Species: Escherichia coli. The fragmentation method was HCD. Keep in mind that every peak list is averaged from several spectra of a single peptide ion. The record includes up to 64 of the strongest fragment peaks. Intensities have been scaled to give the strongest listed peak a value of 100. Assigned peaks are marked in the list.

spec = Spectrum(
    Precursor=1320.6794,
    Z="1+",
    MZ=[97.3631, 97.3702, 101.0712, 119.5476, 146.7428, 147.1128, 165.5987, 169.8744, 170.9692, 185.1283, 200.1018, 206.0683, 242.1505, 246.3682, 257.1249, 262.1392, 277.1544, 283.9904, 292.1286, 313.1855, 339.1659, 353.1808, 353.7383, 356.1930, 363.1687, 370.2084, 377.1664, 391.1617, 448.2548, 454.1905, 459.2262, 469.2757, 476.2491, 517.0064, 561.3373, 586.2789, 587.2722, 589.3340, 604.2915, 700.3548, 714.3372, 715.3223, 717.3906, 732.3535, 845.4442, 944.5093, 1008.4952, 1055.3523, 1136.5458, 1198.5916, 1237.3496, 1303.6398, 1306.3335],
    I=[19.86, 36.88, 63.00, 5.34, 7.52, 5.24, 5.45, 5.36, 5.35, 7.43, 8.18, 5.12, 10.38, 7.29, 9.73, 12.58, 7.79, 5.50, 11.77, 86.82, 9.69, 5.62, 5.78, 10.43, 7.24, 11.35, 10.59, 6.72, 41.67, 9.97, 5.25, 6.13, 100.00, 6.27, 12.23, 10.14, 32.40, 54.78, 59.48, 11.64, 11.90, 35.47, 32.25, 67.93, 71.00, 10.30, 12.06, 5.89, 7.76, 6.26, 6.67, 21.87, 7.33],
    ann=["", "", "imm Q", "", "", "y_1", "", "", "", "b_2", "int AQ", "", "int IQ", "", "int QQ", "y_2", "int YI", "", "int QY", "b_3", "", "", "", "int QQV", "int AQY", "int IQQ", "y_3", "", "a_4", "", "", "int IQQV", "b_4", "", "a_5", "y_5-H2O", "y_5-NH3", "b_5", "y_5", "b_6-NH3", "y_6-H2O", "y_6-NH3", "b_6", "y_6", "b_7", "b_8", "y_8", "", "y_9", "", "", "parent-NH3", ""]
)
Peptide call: LAQYIQQVDDK
Est. probability: 0.99
Modifications: none; Protein match: Chain length determinant protein (wzzB, P76372); Location: 148-158; Taxon: Escherichia coli; Order not shown by the fragments: L1-A2